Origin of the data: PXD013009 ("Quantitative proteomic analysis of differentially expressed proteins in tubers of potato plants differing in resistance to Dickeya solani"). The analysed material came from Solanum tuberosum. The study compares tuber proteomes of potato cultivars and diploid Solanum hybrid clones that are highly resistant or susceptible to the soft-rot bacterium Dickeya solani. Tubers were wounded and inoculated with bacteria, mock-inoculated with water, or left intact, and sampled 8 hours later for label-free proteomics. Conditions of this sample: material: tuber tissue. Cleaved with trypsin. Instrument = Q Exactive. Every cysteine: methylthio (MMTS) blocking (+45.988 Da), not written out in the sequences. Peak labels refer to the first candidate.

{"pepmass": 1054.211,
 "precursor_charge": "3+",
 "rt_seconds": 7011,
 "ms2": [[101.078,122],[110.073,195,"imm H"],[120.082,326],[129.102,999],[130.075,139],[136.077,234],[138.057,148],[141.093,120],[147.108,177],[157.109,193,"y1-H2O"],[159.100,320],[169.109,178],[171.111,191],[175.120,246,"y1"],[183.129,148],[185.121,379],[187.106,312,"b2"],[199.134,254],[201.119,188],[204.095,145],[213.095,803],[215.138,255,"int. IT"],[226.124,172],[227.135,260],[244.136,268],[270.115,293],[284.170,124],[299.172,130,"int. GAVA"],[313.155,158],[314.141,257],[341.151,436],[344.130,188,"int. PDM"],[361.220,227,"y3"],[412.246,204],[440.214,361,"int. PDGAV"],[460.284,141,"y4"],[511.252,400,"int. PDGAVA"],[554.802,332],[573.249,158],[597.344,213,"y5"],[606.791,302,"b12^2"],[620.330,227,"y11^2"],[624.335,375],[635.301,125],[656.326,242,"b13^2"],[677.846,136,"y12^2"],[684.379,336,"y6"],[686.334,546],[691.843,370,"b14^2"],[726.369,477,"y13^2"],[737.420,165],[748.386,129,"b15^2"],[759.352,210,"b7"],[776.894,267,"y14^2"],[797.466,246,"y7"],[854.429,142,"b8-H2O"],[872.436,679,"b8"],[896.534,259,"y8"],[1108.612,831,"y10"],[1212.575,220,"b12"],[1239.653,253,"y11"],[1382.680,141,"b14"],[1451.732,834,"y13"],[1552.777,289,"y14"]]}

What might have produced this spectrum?
SVKGEEEIPDGAVALITPDMPDVLSHVSVR, probability 99%

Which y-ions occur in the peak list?
y1, y3, y4, y5, y6, y7, y8, y10, y11, y12, y13 and y14.

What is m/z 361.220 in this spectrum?
m/z 361.220: y3, the last 3 residues (SVR), charge 1+.

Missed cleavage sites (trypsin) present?
It contains 1, located after K3.

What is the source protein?
Alpha-glucan water dikinase, chloroplastic (R1, Q9AWA5), residues 1044 to 1073; the same sequence is also encoded elsewhere (other genes: 2).